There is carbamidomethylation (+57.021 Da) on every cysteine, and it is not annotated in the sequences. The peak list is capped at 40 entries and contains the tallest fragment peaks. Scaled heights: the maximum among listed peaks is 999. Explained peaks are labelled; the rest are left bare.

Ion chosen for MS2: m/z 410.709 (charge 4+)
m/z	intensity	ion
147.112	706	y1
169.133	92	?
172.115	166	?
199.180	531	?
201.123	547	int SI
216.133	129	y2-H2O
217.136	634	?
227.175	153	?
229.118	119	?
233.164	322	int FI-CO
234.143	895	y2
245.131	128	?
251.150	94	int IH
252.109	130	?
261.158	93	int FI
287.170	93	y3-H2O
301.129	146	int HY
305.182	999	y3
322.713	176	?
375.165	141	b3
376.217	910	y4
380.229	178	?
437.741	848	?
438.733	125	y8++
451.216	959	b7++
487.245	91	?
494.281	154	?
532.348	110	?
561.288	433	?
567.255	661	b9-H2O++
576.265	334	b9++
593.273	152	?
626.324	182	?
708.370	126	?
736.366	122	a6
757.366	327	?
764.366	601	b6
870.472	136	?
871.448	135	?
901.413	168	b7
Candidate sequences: {"KMDEFIHYSIAASK": "very high"}
Calculated monoisotopic mass: 1638.8076 Da
Matched intensity: 62%
Cleavages seen: 8 of 13
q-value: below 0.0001
Measured neutral mass: 1638.807 Da

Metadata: Conditions of this sample: organism: Bdellovibrio bacteriovorus; material: cells; extract: whole cell extract; method: Q Exactive, HCD, 120 min gradient. Protease used: trypsin. Acquired with HCD fragmentation.